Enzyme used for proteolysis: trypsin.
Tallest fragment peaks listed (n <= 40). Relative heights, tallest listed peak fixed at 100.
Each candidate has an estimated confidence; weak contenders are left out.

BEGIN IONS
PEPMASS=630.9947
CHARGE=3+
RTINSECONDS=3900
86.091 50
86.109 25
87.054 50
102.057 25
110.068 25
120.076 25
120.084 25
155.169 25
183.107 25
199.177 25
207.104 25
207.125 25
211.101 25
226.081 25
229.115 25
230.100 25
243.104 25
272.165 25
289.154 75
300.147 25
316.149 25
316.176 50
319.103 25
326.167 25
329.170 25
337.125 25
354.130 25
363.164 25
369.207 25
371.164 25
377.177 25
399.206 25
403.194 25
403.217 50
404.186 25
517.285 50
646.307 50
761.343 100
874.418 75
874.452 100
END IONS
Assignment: FSVSLQQNLLDELDNR (prob. 0.90)
Molecular formula: C81H131N23O29; Theoretical neutral mass: 1889.9483 Da; Bond coverage: 4 of 15; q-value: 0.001; Organism: Helicobacter pylori
Assignments: y3 (404.186); y5 (646.307); y6 (761.343); y7 (874.418); b4-H2O (403.194); Imm-N (87.054)